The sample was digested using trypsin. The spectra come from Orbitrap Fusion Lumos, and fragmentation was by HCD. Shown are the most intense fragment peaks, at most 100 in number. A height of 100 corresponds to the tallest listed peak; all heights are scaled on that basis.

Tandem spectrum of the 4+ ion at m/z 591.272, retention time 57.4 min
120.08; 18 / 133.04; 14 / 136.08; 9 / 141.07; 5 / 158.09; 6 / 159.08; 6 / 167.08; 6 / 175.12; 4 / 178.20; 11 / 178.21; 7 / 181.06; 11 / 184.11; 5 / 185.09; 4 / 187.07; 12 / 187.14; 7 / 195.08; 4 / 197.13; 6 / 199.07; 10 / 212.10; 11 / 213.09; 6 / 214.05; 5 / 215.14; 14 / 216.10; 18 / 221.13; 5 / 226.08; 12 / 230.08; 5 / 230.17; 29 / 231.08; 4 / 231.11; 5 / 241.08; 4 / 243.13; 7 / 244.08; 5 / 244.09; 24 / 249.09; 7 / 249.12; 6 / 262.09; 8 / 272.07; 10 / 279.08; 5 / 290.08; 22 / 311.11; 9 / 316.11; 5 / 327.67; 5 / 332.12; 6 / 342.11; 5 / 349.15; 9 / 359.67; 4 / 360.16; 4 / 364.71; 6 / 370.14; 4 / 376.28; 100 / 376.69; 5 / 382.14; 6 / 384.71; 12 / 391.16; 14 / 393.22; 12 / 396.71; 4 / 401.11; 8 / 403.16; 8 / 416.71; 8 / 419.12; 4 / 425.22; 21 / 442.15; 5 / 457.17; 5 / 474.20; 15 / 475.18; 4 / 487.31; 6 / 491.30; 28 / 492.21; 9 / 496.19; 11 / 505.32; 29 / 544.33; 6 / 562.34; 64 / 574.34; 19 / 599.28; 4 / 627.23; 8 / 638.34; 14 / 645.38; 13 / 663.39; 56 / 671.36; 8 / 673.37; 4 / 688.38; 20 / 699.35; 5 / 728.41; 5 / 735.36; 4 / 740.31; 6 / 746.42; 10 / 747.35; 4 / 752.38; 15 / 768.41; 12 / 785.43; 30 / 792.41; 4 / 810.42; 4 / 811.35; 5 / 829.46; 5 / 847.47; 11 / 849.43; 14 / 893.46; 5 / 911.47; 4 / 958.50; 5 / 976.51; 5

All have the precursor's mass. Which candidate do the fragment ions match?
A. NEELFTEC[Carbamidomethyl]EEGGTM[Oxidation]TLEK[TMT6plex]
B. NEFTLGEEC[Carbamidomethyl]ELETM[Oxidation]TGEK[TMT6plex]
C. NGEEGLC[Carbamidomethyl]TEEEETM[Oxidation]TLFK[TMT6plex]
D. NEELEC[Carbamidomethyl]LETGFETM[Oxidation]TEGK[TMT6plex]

Best fit: B

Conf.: high, 99%
Ions assigned:
mz,ion
120.08,immonium F
133.04,immonium C(cam)
216.10,a(2)
226.08,b(2)-18
230.17,cleaved tag
244.09,b(2)
316.11,int GEE
376.28,y(1)
391.16,b(3)
396.71,y(5)-18^2
401.11,int EEC[Carbamidomethyl]-18
403.16,int C[Carbamidomethyl]EL
419.12,int EEC[Carbamidomethyl]
474.20,b(4)-18
475.18,b(4)-17
487.31,y(2)-18
492.21,b(4)
505.32,y(2)
544.33,y(3)-18
562.34,y(3)
645.38,y(4)-18
663.39,y(4)
746.42,y(5)-64
792.41,y(5)-18
810.42,y(5)
847.47,y(6)-64
893.46,y(6)-18
911.47,y(6)
976.51,y(7)-64